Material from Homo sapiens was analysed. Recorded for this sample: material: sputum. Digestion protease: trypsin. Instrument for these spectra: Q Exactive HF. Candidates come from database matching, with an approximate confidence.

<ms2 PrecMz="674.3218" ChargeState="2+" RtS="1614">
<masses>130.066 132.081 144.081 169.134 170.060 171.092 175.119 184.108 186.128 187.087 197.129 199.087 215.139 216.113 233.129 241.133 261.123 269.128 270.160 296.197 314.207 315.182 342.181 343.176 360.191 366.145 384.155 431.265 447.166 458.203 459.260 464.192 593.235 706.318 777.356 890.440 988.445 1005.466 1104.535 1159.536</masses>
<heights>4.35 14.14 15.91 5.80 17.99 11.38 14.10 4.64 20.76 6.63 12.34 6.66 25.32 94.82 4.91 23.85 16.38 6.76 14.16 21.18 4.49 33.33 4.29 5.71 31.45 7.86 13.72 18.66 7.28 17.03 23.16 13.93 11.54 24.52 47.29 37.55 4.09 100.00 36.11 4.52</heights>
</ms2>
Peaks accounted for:
- y_1, 175.119
- a_1, 216.113
- a_2, 315.182
- b_2, 343.176
- y_3-NH3, 447.166
- b_3, 458.203
- y_3, 464.192
- y_4, 593.235
- y_5, 706.318
- y_6, 777.356
- y_7, 890.440
- y_8-NH3, 988.445
- y_8, 1005.466
- y_9, 1104.535
First choice: [Carbamidomethyl]-WVDIALEC[Carbamidomethyl]ER (confidence 80%)
Measured neutral mass: 1346.629 Da